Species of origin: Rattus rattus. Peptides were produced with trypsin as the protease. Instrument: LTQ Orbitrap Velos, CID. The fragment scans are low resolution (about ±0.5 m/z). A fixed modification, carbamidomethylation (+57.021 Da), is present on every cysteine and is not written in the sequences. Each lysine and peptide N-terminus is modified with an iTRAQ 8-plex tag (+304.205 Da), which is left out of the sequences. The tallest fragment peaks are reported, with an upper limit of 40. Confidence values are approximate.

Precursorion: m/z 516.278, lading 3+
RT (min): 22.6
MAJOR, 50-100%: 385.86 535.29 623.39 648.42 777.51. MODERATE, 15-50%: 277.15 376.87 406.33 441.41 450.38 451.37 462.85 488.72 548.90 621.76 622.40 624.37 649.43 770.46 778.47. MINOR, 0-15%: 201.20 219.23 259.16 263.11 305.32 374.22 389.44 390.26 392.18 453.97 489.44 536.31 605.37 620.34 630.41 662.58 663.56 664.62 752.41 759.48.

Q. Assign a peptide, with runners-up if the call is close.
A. TEIEM[Oxidation]DGK [near certain]

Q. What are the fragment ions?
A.
ion	m/z
y4-H2O 2+	376.87
y4 2+	385.86
b4 2+	389.44
b1	406.33
y5 2+	450.38
y1	451.37
b5-H2O 2+	453.97
b5 2+	462.85
b2	535.29
b2 13C	536.31
b7 2+	548.90
y3-H2O	605.37
a3	620.34
y3	623.39
y3 13C	624.37
b3-H2O	630.41
b3	648.42
b3 13C	649.43
y4-H2O	752.41
b4-H2O	759.48
y4	770.46
b4	777.51
b4 13C	778.47